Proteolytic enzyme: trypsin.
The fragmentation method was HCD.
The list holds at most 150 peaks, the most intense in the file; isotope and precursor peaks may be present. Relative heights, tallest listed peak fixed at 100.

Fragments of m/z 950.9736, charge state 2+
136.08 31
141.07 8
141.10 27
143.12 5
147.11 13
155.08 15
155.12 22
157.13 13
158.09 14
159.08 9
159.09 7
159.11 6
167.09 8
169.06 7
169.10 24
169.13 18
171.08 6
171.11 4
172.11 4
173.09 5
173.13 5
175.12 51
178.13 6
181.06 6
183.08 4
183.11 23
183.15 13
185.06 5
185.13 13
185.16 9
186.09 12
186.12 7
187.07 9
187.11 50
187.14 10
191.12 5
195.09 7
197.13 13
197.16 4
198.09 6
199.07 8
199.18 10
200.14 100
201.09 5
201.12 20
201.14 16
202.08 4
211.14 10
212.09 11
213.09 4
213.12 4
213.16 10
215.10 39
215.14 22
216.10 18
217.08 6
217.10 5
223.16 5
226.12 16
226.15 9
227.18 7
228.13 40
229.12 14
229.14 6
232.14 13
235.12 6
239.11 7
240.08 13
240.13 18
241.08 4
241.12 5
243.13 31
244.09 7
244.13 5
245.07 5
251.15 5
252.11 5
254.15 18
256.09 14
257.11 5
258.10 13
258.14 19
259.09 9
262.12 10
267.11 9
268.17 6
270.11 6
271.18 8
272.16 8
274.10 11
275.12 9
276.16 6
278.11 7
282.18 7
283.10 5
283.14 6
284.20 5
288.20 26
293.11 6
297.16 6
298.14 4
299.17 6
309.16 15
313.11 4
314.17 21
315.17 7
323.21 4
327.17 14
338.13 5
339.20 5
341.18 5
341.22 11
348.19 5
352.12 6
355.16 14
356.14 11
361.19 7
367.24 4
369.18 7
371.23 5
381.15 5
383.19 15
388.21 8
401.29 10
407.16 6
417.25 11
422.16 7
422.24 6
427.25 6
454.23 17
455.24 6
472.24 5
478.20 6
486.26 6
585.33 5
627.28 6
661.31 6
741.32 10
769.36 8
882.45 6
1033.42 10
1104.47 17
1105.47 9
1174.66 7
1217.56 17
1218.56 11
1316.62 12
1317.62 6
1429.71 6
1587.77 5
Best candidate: DVVSALVLAYENHEEGR
Certainty: 99%
Theoretical neutral mass: 1899.9327 Da | Matched intensity: 28% | Bonds covered: 12 of 16 | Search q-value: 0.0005 | Measured neutral mass: 1899.933 Da | Stretches of unproven order: D1-V2, S4-A5, Y10-E11, H13-E14
Assigned peaks:
  136.08 Y immonium
  158.09 y1-NH3
  175.12 y1
  187.11 a2
  215.10 b2
  232.14 y2
  240.13 int(VSA-H2O)
  254.15 int(SAL-H2O)
  258.14 int(VSA)
  272.16 int(SAL)
  284.20 int(ALV)
  314.17 b3
  315.17 b3 iso1
  361.19 y3
  381.15 int(ENH)
  383.19 b4-H2O
  407.16 int(YEN)
  454.23 b5-H2O
  472.24 b5
  585.33 b6
  627.28 y5
  741.32 y6
  1033.42 y8
  1104.47 y9
  1105.47 y9 iso1
  1217.56 y10
  1218.56 y10 iso1
  1316.62 y11
  1317.62 y11 iso1
  1429.71 y12
  1587.77 y14